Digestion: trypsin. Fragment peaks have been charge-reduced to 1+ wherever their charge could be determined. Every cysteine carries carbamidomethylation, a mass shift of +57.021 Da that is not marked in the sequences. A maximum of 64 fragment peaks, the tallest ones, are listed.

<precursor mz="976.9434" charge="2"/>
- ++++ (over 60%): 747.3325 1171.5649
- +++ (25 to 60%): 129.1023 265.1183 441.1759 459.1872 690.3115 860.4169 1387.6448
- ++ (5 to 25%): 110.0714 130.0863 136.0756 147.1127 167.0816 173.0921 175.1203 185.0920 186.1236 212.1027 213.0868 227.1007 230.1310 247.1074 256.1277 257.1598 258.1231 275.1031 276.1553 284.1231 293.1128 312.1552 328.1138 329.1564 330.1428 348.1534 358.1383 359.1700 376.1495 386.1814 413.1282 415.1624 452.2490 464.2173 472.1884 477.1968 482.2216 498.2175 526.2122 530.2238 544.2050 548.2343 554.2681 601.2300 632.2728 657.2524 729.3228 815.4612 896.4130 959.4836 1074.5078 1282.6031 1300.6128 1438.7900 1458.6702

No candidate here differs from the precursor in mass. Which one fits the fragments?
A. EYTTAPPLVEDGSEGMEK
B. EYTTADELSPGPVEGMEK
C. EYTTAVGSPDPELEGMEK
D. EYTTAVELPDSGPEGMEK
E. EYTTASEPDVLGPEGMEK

Answer: E

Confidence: 0.99
Interpreted peaks: 1171.5649 y(11); 747.3325 y(7); 129.1023 y(1)-H2O; 265.1183 a(2); 690.3115 y(6); 860.4169 y(8); 1387.6448 y(13); 959.4836 y(9); 464.2173 y(4); 185.0920 PD-CO internal; 376.1495 b(3)-H2O; 293.1128 b(2); 136.0756 imm Y; 275.1031 b(2)-H2O; 312.1552 PDV internal; 147.1127 y(1); 477.1968 b(4)-H2O; 1458.6702 y(14); 284.1231 GPE internal; 1300.6128 y(12); 213.0868 PD internal; 173.0921 TA internal; 130.0863 y(1)-NH3; 415.1624 PEGM internal; 276.1553 y(2); 729.3228 y(7)-H2O; 544.2050 PEGME internal; 1074.5078 y(10); 227.1007 EP internal; 1282.6031 y(12)-H2O; 548.2343 b(5)-H2O